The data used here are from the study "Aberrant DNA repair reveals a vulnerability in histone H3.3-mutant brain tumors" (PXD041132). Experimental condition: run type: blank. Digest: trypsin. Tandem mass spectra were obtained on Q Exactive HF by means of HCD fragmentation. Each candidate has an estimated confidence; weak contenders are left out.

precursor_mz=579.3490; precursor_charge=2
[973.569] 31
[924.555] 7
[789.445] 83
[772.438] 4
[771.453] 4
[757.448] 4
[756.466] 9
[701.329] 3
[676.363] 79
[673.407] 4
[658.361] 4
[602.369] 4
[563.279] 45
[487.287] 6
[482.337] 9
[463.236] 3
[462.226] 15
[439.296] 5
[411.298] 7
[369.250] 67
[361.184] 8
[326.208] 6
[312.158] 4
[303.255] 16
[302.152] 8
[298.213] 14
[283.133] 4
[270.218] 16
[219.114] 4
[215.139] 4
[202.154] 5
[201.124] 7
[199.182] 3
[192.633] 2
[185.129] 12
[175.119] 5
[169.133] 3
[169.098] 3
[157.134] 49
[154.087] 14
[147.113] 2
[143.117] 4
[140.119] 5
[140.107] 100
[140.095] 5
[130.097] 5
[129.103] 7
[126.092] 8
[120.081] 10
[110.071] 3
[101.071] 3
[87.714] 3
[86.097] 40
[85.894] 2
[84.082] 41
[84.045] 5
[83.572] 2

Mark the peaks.
84.045 (immonium E-H2O) | 86.097 (immonium L/I) | 157.134 (a2) | 185.129 (b2) | 215.139 (int(LT)) | 298.213 (b5^2+) | 361.184 (y3) | 369.250 (b3) | 411.298 (int(LK(prop)L)) | 462.226 (y4) | 482.337 (b4) | 487.287 (y8^2+) | 563.279 (y5) | 676.363 (y6) | 789.445 (y7) | 973.569 (y8)

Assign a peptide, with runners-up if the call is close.
ALK(prop)LLTTGRE (prob. 90%)

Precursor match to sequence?
Since the calculated m/z is 579.3481, the error works out to +1.6 ppm.

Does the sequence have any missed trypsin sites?
The peptide has 1, after R9.

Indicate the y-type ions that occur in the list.
y3, y4, y5, y6, y7 and y8.